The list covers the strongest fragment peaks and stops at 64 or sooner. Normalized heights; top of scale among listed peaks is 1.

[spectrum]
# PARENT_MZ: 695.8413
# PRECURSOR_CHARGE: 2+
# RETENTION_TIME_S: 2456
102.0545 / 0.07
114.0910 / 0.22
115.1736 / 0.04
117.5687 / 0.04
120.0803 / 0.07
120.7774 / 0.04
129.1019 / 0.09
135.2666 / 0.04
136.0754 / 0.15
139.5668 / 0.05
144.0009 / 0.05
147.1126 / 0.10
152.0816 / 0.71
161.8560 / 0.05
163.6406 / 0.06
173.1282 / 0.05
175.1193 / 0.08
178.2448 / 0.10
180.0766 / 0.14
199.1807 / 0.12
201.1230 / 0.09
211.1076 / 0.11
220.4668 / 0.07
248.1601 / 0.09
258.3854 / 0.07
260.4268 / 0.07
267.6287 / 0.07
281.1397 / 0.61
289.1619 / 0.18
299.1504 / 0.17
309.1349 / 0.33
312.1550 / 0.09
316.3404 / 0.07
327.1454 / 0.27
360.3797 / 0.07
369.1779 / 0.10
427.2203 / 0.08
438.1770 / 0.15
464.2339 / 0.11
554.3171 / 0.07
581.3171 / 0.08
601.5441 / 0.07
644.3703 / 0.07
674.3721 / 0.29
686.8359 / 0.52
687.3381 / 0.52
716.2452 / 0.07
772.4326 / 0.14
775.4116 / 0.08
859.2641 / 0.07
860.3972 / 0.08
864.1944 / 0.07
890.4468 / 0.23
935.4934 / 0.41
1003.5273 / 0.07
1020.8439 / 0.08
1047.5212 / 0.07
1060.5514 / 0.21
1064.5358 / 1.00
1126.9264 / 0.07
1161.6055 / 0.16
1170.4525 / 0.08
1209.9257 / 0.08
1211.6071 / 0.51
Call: (ac)-HFEYQLLEGGR, 80% or none of these, 20%
Labelled peaks: y(9) = 1064.5358, a(1) = 152.0816, precursor-18(2+) iso1 = 687.3381, precursor-18(2+) = 686.8359, y(10) = 1211.6071, y(8) = 935.4934, b(2)-18 = 309.1349, b(2) = 327.1454, y(3) = 289.1619, a(2) = 299.1504, b(3)-18 = 438.1770, imm(Y) = 136.0754, y(7) = 772.4326, b(1) = 180.0766, y(1) = 175.1193, b(6) = 860.3972, y(9)-17 = 1047.5212, imm(F) = 120.0803, y(6) = 644.3703, imm(E) = 102.0545

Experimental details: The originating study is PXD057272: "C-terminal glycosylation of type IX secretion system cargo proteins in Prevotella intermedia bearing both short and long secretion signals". Sample origin: Prevotella intermedia ATCC 25611 = DSM 20706. Recorded for this sample: strain: ATCC 25611; medium: brain-heart infusion and tryptic soy broth with hemin, vitamin K and cysteine; time: 24 h growth. Digest: trypsin. MS instrument: Orbitrap Fusion Lumos.